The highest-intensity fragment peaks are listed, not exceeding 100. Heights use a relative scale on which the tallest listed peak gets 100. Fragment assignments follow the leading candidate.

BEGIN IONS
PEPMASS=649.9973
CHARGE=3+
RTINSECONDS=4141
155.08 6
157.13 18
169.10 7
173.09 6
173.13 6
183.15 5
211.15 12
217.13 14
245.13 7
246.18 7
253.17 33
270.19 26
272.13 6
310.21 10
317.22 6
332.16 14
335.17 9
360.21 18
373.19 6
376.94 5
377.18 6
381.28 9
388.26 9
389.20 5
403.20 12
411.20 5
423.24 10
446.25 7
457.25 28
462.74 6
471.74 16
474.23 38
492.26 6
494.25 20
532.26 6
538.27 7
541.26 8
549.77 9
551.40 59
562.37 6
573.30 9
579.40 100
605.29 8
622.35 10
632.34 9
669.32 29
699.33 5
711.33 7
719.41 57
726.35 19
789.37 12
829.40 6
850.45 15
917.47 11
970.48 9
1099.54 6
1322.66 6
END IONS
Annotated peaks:
246.18 → y2
317.22 → y3
388.26 → y4
622.35 → y6
719.41 → y7
360.21 → y7^2+
850.45 → y8
669.32 → b5
335.17 → b5^2+
726.35 → b6
970.48 → b8
549.77 → b9^2+
699.33 → b12^2+
538.27 → b4-NH3
403.20 → b7-H2O^2+
541.26 → b9-NH3^2+
332.16 → internal PAY
373.19 → internal PFQ
377.18 → internal AYAA
474.23 → internal PAYAA
573.30 → internal PAYAAV
Interpretation: K[Carboxymethyl]RDPNGPFQMPAYAAVK [0.70]
Precursor neutral mass: 1946.970 Da

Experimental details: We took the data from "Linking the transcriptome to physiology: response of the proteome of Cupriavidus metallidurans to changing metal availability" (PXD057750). The sample was prepared from Cupriavidus metallidurans CH34. The sample: medium: Tris-buffered mineral salt medium with sodium gluconate. Peptides were produced with trypsin as the protease. The mass spectrometer used was Orbitrap Exploris 480, with HCD as the fragmentation method.